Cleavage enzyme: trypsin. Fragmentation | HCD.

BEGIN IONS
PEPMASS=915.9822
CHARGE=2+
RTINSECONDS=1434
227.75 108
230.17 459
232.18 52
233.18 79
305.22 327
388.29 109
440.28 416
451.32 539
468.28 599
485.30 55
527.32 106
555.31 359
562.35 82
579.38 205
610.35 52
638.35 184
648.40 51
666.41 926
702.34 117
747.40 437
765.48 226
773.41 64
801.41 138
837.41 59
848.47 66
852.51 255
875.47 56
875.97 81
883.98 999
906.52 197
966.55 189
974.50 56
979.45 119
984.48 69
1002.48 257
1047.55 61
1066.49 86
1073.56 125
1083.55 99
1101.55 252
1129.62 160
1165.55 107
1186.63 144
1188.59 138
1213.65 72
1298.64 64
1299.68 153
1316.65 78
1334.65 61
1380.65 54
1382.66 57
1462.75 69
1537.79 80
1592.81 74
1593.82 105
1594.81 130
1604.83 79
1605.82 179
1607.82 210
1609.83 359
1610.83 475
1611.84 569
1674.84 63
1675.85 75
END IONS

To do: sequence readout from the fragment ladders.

The 2+ precursor at m/z 915.9822 corresponds to a neutral mass of 1829.950 Da.

For the y series, read from the C-terminus and start from water plus a proton (19.018):
y1 451.32: +432.30 = K(+304.21)
y2 579.38: +128.06 = Q
y3 666.41: +87.03 = S
y4 765.48: +99.07 = V
y5 852.51: +87.03 = S
y6 966.55: +114.04 = N
y7 1129.62: +163.07 = Y
From the final y ion to the full peptide (MH+): 701.34 = a stretch of undetermined residues

Start at 1.007 (a proton) and follow the b series from the N-terminus:
b1 468.28: +467.27 = Y with the terminal +304.21
b2 555.31: +87.03 = S
b3 702.34: +147.03 = M(+15.99)
b5 979.45: +277.11 = a mass that would fit N + Y
b6 1066.49: +87.04 = S
b7 1165.55: +99.06 = V
b9 1380.65: +215.10 = a mass that would fit N + T, or Q + S
Last b -> MH+ - H2O (whole peptide): 432.30 = K(+304.21)

The matched sequence, [+304.2071]-YSM[+15.9949]YNSVSQK[+304.2071], has a theoretical mass of 1829.948 Da.

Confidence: 99%
Explained peaks: cleaved tag 305.22; a1 440.28; y1 451.32; b1 468.28; a2 527.32; b2 555.31; y2-NH3 562.35; y2 579.38; b3-CH4SO 638.35; y3-H2O 648.40; y3 666.41; b3 702.34; y4 765.48; b4-CH4SO 801.41; y5 852.51; precursor-CH4SO²⁺ 883.98; y6 966.55; b5 979.45; b6-CH4SO 1002.48; b6 1066.49; b7-CH4SO 1101.55; y7 1129.62; b7 1165.55; b8-CH4SO 1188.59; y9-CH4SO 1299.68; b9-CH4SO 1316.65; b9 1380.65